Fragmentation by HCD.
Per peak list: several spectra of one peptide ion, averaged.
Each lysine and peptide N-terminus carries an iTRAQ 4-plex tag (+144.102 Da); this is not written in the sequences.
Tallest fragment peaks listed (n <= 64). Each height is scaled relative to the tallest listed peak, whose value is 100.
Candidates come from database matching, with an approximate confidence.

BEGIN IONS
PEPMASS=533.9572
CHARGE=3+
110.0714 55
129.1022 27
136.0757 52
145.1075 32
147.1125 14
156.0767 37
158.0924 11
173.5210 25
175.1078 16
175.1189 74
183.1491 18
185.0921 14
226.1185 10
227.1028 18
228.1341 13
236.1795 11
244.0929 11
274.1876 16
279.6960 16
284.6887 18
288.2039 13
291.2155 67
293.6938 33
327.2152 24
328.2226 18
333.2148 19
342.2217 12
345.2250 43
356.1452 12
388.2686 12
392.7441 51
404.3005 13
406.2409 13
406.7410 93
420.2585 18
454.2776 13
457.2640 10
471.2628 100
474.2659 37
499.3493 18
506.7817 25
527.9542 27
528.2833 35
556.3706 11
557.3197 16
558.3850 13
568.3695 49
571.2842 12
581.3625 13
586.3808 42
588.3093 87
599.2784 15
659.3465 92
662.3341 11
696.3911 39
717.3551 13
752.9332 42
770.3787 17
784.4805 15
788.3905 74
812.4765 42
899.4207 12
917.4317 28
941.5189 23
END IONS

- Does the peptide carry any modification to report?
  No modifications to list.

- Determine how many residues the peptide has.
  Peptide length = 13 residues.

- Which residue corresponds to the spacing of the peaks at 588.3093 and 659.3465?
  Subtraction gives 71.0372, which matches the residue mass of alanine (A) (71.0371).

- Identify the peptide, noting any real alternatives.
  RVVSPEEANEAVR (prob. 99%)

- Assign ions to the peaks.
  intact tag (145.1075), y1-NH3 (158.0924), y1 (175.1189), internal-SP (185.0921), internal-PE (227.1028), internal-NE (244.0929), y2 (274.1876), b4-H2O²⁺ (284.6887), b4²⁺ (293.6938), y3-H2O (327.2152), b5-H2O²⁺ (333.2148), b5²⁺ (342.2217), y3 (345.2250), internal-PEE (356.1452), b6²⁺ (406.7410), b7²⁺ (471.2628), y4 (474.2659), b3 (499.3493), b8²⁺ (506.7817), p-H2O³⁺ (527.9542), p-NH3³⁺ (528.2833), a4 (558.3850), b4-H2O (568.3695), y5-NH3 (571.2842), b4 (586.3808), y5 (588.3093), y6 (659.3465), y7-H2O (770.3787), a6 (784.4805), y7 (788.3905), b6 (812.4765), y8-H2O (899.4207), y8 (917.4317), b7 (941.5189)

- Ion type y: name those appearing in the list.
  y1, y2, y3, y4, y5, y6, y7 and y8.

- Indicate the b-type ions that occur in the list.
  b3, b4, b5, b6, b7 and b8.